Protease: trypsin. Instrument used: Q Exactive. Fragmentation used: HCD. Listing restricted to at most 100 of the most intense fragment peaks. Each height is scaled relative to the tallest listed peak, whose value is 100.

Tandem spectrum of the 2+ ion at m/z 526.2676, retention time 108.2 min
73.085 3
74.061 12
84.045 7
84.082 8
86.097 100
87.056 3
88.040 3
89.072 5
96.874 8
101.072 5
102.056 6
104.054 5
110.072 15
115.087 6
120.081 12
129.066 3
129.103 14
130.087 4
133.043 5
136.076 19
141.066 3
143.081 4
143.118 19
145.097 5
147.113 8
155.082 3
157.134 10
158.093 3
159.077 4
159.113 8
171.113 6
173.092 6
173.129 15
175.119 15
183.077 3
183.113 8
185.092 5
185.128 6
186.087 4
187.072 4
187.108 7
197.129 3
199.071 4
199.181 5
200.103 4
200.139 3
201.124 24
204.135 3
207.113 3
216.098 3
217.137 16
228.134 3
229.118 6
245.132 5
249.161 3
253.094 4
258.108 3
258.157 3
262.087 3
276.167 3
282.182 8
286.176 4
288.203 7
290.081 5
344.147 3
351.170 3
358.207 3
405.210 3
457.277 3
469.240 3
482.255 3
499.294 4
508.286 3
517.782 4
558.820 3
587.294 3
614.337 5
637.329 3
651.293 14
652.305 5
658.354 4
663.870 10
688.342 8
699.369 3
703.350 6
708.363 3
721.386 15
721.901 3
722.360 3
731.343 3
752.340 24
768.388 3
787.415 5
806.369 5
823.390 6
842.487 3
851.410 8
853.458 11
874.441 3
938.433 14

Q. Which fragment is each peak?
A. 147.113 (y1) | 204.135 (y2) | 351.170 (y3) | 651.293 (y6) | 752.340 (y7) | 851.410 (y8) | 938.433 (y9) | 201.124 (b2) | 129.103 (y1-H2O) | 130.087 (y1-NH3) | 187.108 (y2-NH3) | 587.294 (y6-CH4SO) | 688.342 (y7-CH4SO) | 787.415 (y8-CH4SO) | 874.441 (y9-CH4SO) | 183.113 (b2-H2O) | 282.182 (b3-H2O) | 173.129 (a2) | 216.098 (int(TGG)) | 74.061 (imm. T) | 84.082 (imm. K-NH3) | 86.097 (imm. L/I) | 104.054 (imm. M)

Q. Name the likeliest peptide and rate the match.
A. ISVTGGWM[Oxidation]GK (prob. 99%)

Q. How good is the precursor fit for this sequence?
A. m/z calculated: 526.2657. Resulting error: +3.6 ppm.